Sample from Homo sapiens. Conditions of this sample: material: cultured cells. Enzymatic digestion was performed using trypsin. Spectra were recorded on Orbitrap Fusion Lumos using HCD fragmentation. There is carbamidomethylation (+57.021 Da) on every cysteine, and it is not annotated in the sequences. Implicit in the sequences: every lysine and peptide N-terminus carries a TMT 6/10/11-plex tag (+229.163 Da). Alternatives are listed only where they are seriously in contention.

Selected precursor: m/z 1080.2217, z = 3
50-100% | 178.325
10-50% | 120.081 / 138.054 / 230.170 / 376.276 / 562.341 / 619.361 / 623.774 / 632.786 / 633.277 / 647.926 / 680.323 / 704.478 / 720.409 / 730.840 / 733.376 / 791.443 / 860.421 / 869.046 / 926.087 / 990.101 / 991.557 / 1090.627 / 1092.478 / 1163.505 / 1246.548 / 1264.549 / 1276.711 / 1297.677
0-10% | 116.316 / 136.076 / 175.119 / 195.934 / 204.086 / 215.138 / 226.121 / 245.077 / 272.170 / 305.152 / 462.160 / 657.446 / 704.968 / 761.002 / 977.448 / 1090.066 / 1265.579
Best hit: M[+15.9949]QDLDEDATLTQLATAWVSLATGGEK, probability 99%
Modifications: oxidation on M1
Formula: C134[13C]8H230N32[15N]2O49S
Calculated mass: 3237.6481 Da
Precursor mass error: -1.5 ppm
Explained intensity: 40%
Protein: Coatomer subunit epsilon (COPE, O14579)
Organism: Homo sapiens
Order not fixed by the main ion series: M1-L4, D5-E6, L10-A16, S19-L20, G24-E25
Interpreted peaks: 991.56 y8+, 720.41 y5+, 619.36 y4+, 791.44 y6+, 376.28 y1+, 230.17 cleaved tag, 1163.51 b8+, 1092.48 b7+, 1090.63 y9+, 1276.71 y10+, 562.34 y3+, 1246.55 b9-H2O+, 1264.55 b9+, 733.38 b4+, 977.45 b6+